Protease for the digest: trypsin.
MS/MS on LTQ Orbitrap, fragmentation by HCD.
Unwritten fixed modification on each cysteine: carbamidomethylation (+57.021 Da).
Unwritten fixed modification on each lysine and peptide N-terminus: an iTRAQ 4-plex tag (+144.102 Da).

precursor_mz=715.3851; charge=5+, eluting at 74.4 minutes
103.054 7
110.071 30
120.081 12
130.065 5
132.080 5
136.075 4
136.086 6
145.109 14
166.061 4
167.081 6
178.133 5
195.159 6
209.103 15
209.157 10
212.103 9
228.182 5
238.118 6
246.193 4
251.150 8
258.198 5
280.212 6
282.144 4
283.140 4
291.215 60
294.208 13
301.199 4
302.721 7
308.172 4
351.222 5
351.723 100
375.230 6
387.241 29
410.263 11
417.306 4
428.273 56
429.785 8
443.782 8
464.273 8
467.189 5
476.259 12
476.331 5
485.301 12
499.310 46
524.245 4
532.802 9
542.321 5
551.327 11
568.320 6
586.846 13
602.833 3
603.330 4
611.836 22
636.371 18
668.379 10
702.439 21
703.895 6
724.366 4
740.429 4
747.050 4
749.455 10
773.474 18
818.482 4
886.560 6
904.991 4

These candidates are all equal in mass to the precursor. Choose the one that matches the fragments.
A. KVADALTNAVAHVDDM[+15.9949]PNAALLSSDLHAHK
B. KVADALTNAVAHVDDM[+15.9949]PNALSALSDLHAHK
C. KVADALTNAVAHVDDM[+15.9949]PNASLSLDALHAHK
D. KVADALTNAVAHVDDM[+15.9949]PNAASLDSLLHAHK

Final answer: B, KVADALTNAVAHVDDM[+15.9949]PNALSALSDLHAHK. Totals of matched b and y ions: 22 for A, 25 for B, 22 for C and 22 for D.

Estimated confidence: firm
Fragment ions: 110.071 imm. H; 145.109 whole tag; 209.103 int AH; 209.157 b1²⁺; 212.103 int PN; 251.150 int LH; 283.140 int PNA; 291.215 y1; 294.208 b3²⁺; 308.172 int VAH; 351.723 b4²⁺; 375.230 y5²⁺; 387.241 b5²⁺; 410.263 y2-H2O; 417.306 b1; 428.273 y2; 443.782 b6²⁺; 467.189 int HVDD; 476.259 y7²⁺; 485.301 b7-H2O²⁺; 499.310 y3; 532.802 y8²⁺; 542.321 b8-H2O²⁺; 551.327 b8²⁺; 568.320 y9²⁺; 586.846 b9²⁺; 602.833 y10-H2O²⁺; 603.330 y10-H2O²⁺ 13C; 611.836 y10²⁺; 636.371 y4; 668.379 y11²⁺; 702.439 b4; 703.895 y12²⁺; 740.429 b12²⁺; 749.455 y5; 773.474 b5; 886.560 b6; 904.991 b15²⁺